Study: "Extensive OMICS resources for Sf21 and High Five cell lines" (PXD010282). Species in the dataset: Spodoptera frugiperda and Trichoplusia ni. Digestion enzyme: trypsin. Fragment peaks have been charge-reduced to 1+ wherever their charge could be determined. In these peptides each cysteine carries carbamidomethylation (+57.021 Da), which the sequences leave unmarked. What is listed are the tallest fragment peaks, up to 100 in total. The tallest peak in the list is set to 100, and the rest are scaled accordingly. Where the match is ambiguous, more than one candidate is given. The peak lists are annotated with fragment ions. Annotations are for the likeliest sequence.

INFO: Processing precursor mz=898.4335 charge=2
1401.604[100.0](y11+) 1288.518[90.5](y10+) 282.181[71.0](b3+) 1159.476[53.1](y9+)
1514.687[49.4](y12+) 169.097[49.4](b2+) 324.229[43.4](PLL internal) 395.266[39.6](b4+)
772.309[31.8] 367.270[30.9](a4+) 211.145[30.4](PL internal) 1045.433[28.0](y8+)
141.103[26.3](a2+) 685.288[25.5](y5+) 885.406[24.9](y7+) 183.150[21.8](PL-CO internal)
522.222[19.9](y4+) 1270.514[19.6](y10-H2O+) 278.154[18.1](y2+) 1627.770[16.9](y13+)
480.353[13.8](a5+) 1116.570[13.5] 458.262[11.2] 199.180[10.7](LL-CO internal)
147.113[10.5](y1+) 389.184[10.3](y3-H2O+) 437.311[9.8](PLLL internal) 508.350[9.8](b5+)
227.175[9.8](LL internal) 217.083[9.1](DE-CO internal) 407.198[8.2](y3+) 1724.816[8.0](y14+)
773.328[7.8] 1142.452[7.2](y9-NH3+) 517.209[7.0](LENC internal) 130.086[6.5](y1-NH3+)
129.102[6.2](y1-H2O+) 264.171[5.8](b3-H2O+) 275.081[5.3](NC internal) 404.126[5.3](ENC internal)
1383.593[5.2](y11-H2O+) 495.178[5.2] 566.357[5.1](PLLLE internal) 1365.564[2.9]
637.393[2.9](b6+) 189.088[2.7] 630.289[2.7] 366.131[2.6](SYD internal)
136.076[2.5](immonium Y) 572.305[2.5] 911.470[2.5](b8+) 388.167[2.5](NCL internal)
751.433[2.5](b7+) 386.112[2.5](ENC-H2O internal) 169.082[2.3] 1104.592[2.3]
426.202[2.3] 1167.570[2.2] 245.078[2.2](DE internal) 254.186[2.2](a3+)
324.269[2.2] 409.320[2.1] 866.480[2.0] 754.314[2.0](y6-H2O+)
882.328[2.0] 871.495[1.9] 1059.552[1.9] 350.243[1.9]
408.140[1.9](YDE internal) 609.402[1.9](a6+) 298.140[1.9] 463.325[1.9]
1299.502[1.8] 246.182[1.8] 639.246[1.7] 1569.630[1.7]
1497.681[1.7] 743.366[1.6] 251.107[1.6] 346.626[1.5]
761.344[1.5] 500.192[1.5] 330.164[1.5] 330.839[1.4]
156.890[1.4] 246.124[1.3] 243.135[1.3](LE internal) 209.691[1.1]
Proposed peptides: {"APLLLENCLSYDEMK": "firm"}
Mods: only the fixed ones
Elemental formula: C78H126N18O26S2
Calculated mass: 1794.8532 Da
Error: -0.4 ppm
Matched intensity: 88%
Bonds covered: 13 of 14
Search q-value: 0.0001
Taxon: Trichoplusia ni
Precursor neutral mass: 1794.852 Da
Stretches of unproven order: L9-S10